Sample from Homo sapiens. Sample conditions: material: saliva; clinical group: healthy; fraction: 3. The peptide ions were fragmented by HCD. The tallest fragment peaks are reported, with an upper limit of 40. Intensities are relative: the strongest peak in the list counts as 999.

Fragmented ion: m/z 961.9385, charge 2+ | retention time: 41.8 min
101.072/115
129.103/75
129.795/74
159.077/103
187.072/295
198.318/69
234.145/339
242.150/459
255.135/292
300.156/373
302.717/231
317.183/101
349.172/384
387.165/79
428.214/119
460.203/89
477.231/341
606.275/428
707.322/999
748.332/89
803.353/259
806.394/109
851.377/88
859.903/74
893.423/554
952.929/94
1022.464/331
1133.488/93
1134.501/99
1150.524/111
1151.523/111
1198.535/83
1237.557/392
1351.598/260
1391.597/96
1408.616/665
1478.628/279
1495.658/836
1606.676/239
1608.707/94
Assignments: y2 +SK = 234.145, y3 +D = 349.172, y4 +Q = 477.231, y5 +E = 606.275, y6 +T = 707.322, y7 +V = 806.394, y8 +S = 893.423, y9 +E = 1022.464, y10 +Q = 1150.524, y11 +S = 1237.557, y12 +N = 1351.598, y13 +G = 1408.616, y14 +S = 1495.658, y14++ = 748.332, b2 +N(deam)A = 187.072, b3 +L = 300.156, b4 +Q = 428.214, y1-H2O = 129.103, y4-NH3 = 460.203, y10-NH3 = 1133.488, y13-NH3 = 1391.597, y14-NH3 = 1478.628, y15-NH3 = 1606.676, y15-H2O++ = 803.353, y16-H2O++ = 859.903, b12-H2O = 1198.535, a2 = 159.077, p-H2O++ = 952.929, internal LQ = 242.150, internal QSGN = 387.165, immonium Q = 101.072, y10-NH3 isotope = 1134.501, y10 isotope = 1151.523
Suggested sequence: N(deam)ALQSGNSQESVTEQDSK
Reliability: probable
Competing matches: none
PTMs: deamidation on N1
Theoretical neutral mass: 1921.8501 Da
Precursor error: +6.4 ppm
Share of listed intensity explained: 90%